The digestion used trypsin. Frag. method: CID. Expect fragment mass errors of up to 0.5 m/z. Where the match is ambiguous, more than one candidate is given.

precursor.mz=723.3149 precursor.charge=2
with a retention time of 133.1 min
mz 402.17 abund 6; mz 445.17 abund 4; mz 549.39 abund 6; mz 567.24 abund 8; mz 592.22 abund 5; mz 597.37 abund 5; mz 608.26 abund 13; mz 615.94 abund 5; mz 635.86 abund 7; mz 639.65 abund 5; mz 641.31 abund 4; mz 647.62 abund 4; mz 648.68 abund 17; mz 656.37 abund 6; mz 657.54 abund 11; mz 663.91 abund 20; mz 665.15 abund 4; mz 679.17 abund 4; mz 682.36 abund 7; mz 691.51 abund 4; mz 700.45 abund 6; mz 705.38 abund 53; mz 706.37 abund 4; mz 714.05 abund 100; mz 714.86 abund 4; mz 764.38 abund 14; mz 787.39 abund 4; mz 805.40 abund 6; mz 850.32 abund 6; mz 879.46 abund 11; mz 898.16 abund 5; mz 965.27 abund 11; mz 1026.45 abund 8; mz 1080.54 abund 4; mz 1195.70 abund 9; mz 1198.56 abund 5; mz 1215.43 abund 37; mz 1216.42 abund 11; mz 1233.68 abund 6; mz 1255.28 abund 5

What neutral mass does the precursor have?
M = (m/z − 1.00728) × 2 = 1444.615 Da.

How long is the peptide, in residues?
13 residues.

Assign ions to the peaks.
567.24 [y6]; 682.36 [y7]; 1233.68 [y11]; 764.38 [b6]; 879.46 [b7]; 1026.45 [b8]; 1198.56 [b10]; 402.17 [y5-18]; 549.39 [y6-18]; 850.32 [y8-18]; 965.27 [y9-18]; 1215.43 [y11-18]; 445.17 [b4-18]; 714.05 [p-18^2+]; 1216.42 [y11-18 isotope]

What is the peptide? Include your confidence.
IVSYDWDFGDGAT (99%)

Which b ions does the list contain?
b6, b7, b8 and b10.

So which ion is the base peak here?
The ion p-18^2+ accounts for m/z 714.05: the whole peptide after loss of water.

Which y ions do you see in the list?
y6, y7 and y11.

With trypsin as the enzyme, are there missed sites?
No.